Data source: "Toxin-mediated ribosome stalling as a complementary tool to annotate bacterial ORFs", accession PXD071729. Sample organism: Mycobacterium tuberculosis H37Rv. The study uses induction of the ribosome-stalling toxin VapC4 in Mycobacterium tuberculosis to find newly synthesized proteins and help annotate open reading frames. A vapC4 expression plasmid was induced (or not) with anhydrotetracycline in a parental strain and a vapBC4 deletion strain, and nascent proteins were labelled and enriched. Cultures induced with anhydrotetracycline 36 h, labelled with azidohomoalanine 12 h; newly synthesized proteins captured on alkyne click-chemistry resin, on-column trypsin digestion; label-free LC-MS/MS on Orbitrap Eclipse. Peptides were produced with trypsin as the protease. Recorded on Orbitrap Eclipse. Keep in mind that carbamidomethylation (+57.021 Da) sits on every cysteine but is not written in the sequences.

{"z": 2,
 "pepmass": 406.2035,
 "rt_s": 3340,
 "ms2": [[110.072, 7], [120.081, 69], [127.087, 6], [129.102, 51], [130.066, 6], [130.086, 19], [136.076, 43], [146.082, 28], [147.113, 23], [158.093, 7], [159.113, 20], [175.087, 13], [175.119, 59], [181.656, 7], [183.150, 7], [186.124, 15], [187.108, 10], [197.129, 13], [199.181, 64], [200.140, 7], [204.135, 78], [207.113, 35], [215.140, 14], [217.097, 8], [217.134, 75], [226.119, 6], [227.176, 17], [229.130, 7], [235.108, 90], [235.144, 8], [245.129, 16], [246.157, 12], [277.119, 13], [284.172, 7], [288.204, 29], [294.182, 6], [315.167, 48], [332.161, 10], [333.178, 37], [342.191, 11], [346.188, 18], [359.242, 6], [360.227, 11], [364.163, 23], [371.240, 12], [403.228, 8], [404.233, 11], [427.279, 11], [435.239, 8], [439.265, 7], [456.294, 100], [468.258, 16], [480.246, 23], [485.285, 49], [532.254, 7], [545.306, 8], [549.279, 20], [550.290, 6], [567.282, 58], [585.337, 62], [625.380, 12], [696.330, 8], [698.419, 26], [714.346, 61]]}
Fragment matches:
| m/z | ion |
|---|---|
| 147.113 | y1 +K |
| 204.135 | y2 +G |
| 333.178 | y3 +E |
| 480.246 | y4 +F |
| 567.282 | y5 +S |
| 714.346 | y6 +F |
| 245.129 | b2 +PF |
| 332.161 | b3 +S |
| 129.102 | y1-H2O |
| 130.086 | y1-NH3 |
| 186.124 | y2-H2O |
| 187.108 | y2-NH3 |
| 315.167 | y3-H2O |
| 696.330 | y6-H2O |
| 217.134 | a2 |
| 120.081 | F immonium |
Peptide: PFSFEGK (high, 99%)
Molecular formula: C39H54N8O11; Theoretical neutral mass: 810.3912 Da; Mass error: +1.5 ppm; Intensity explained: 38%; Bonds covered: 6 of 6; Protein match: Cell division protein FtsZ (ftsZ, P9WN95); Location: 132-138; Precursor neutral mass: 810.392 Da; Order not fixed by the main ion series: none